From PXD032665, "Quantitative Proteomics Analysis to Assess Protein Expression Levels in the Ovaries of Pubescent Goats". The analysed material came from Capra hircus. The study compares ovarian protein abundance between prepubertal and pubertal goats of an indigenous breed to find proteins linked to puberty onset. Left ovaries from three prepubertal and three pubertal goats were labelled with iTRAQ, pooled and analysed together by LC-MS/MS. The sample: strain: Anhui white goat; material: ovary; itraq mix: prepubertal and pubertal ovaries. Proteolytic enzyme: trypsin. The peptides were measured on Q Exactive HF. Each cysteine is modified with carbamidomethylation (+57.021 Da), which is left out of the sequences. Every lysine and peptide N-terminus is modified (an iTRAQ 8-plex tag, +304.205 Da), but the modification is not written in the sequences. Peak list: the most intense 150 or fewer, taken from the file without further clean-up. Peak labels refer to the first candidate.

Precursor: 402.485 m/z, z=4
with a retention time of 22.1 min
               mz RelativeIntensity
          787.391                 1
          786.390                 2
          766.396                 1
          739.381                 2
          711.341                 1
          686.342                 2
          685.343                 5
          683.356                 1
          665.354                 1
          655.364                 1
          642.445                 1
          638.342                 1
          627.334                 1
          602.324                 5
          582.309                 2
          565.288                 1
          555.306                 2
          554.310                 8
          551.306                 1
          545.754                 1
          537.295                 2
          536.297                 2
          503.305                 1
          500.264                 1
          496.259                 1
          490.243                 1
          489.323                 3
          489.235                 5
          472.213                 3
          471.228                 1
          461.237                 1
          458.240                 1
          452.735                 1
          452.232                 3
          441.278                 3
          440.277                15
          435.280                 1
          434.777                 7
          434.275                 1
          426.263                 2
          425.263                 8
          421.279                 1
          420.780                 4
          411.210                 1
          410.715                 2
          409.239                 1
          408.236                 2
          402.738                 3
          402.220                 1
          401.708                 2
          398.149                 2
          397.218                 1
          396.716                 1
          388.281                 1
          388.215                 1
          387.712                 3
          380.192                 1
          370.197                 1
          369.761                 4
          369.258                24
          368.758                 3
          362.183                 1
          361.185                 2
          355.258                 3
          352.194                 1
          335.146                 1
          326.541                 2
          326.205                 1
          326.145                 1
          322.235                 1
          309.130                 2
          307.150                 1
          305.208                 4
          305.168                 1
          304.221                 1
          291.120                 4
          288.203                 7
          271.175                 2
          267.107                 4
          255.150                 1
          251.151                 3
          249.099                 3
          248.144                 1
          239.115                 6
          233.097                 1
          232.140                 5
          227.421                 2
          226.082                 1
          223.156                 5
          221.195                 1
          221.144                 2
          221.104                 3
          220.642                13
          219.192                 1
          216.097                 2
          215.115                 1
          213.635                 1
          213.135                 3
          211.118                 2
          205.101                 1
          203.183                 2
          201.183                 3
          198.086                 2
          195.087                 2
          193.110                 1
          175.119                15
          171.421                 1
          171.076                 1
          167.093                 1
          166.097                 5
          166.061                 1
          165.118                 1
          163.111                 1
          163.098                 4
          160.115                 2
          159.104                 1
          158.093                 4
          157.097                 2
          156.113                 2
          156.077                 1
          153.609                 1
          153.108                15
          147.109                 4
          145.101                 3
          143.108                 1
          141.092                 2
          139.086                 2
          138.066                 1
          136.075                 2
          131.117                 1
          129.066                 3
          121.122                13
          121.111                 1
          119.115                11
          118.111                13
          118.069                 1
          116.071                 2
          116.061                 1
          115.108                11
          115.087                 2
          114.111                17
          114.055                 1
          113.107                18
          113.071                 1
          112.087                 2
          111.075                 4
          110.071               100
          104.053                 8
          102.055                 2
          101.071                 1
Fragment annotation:
y1 +R: 175.119
y2 +G: 232.140
y3 +E: 361.185
y4 +Q: 489.235
y5 +L: 602.324
y6 +H: 739.381
y6^2: 370.197
b1^2 +K: 369.258
b2^2 +M: 434.777
b3^2 +H: 503.305
y1-NH3: 158.093
y2-NH3: 215.115
y4-H2O: 471.228
y4-NH3: 472.213
int(HL-CO): 223.156
int(HL): 251.151
imm(Q): 101.071
imm(E): 102.055
imm(M): 104.053
imm(H): 110.071
imm(R-NH3): 112.087
tag reporter: 113.107
tag reporter: 114.111
tag reporter: 115.108
tag reporter: 118.111
tag reporter: 119.115
tag reporter: 121.111
tag reporter: 121.122
imm(H)+i: 111.075
b1^2+i: 369.761
b2^2+i: 435.280
Proposed sequence: KMHLQEGR - 99%
Molecular formula: C55[13C]14H119N21[15N]2O18S; Theoretical neutral mass: 1605.9235 Da; Share of listed intensity explained: 53%; Bond coverage: 7 of 7; Precursor neutral mass: 1605.911 Da